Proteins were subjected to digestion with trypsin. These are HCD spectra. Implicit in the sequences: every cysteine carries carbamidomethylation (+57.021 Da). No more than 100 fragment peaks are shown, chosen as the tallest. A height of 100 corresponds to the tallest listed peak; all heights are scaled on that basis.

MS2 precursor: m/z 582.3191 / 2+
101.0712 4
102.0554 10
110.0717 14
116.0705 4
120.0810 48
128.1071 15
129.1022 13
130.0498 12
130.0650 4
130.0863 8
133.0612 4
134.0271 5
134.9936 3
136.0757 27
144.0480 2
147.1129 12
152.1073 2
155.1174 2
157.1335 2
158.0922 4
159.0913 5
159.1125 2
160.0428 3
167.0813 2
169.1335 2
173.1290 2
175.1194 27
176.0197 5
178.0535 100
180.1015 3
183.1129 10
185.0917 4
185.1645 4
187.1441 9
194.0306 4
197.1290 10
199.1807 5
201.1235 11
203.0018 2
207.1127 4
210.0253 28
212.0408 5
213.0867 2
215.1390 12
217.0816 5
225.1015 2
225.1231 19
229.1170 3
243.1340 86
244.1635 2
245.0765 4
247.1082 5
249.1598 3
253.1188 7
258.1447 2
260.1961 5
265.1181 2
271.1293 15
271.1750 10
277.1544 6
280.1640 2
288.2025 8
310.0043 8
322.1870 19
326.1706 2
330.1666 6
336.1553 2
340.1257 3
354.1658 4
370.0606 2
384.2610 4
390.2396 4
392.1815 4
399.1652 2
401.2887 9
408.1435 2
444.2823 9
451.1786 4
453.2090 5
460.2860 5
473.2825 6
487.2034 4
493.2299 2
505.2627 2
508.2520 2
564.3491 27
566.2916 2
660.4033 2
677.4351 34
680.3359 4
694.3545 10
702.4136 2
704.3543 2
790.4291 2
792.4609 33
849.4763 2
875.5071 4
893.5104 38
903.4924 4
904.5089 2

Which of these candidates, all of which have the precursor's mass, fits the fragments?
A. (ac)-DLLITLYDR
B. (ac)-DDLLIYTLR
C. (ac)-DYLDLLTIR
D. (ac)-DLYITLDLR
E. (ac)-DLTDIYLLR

Option E, (ac)-DLTDIYLLR. The matched b and y ions number 5 for A, 2 for B, 2 for C, 4 for D and 9 for E.

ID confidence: 99%
Fragment annotation:
ion	m/z
y1	175.1194
y2	288.2025
y3	401.2887
y4	564.3491
y5	677.4351
y6	792.4609
y7	893.5104
b2	271.1293
b4	487.2034
y1-17	158.0922
y2-17	271.1750
y3-17	384.2610
y5-17	660.4033
y7-18	875.5071
b2-18	253.1188
b3-18	354.1658
a1	130.0498
a2	243.1340
int LTD	330.1666
int IYL	390.2396
int DIY	392.1815
int TDIY	493.2299
int DIYL	505.2627
immonium Y	136.0757